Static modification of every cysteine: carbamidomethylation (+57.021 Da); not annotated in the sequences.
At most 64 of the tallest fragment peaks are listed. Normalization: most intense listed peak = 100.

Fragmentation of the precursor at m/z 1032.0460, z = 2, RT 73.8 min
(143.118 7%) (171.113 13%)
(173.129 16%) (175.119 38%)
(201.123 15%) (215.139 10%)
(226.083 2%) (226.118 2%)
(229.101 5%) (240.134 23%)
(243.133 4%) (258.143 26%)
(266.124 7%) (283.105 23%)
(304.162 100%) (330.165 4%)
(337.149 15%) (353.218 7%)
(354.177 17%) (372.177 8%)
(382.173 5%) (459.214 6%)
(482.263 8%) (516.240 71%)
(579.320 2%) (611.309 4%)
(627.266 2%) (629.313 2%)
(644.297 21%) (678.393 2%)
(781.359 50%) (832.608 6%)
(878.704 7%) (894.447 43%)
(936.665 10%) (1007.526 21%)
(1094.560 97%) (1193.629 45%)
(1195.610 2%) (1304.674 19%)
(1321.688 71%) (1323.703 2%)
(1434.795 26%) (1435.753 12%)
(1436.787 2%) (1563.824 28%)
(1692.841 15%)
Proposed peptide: GLSLEEIQVSLIHQPDER
Conf.: confident, 99%
Matched intensity: 84%; Backbone bonds with an ion: 15 of 17; Precursor neutral mass: 2062.077 Da; Order not shown by the fragments: G1-L2, P15-D16
Annotation:
mz,ion
175.12,y1
304.16,y2
516.24,y4
644.30,y5
781.36,y6
894.45,y7
1007.53,y8
1094.56,y9
1193.63,y10
1321.69,y11
1563.82,y13
1692.84,y14
171.11,b2
258.14,b3
629.31,b6
627.27,y5-NH3
1304.67,y11-NH3
240.13,b3-H2O
353.22,b4-H2O
482.26,b5-H2O
611.31,b6-H2O
143.12,a2
173.13,internal LS-CO
201.12,internal LS
215.14,internal LE-CO
226.12,internal QP
243.13,internal LE
266.12,internal HQ
330.17,internal SLE
372.18,internal LEE

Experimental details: The sample was taken from Arabidopsis thaliana. Sample details: strain: Col-0; material: roots; treatment: naphthyl acetic acid; dose: 5 µM; time: 3 days after treatment (17 days growth); medium: 0.3x Murashige and Skoog, 1% sucrose, liquid; extract: anti-GFP co-immunoprecipitation of crosslinked microsomes. Enzyme used for proteolysis: trypsin. Instrument: Q Exactive.